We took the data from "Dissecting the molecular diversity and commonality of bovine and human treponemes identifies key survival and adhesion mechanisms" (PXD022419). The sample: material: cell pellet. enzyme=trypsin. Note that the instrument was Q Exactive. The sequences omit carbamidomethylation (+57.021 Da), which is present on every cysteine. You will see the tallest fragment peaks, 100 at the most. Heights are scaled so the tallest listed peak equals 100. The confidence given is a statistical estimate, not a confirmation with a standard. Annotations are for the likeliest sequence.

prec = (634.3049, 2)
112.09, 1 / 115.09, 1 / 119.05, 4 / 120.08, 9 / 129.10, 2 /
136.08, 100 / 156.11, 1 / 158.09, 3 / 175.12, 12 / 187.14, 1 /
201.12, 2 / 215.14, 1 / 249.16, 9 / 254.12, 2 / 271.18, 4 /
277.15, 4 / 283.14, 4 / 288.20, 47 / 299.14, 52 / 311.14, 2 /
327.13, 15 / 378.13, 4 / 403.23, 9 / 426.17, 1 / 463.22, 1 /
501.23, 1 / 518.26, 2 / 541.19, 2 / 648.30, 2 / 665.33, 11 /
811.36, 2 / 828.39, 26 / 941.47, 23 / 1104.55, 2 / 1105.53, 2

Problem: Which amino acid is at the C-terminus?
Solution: The residue is arginine (R).

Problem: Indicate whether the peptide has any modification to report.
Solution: No, none.

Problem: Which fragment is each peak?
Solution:
| m/z | ion |
|---|---|
| 175.12 | y1+ |
| 288.20 | y2+ |
| 403.23 | y3+ |
| 518.26 | y4+ |
| 665.33 | y5+ |
| 828.39 | y6+ |
| 941.47 | y7+ |
| 1104.55 | y8+ |
| 327.13 | b2+ |
| 158.09 | y1-NH3+ |
| 271.18 | y2-NH3+ |
| 501.23 | y4-NH3+ |
| 648.30 | y5-NH3+ |
| 811.36 | y6-NH3+ |
| 299.14 | a2+ |
| 249.16 | internal-YI-CO |
| 277.15 | internal-YI |
| 283.14 | internal-YF-CO |
| 311.14 | internal-YF |
| 378.13 | internal-FDD |
| 426.17 | internal-YFD |
| 541.19 | internal-YFDD |
| 112.09 | R-NH3 immonium |
| 120.08 | F immonium |
| 136.08 | Y immonium |

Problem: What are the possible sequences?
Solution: YYIYFDDLR, probability 99%

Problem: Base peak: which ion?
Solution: The peak at m/z 136.08 is the ion Y immonium, which here means the immonium ion of tyrosine.

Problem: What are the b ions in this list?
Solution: b2.

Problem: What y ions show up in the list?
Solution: y1, y2, y3, y4, y5, y6, y7 and y8.

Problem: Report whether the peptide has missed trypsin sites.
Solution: Zero missed sites.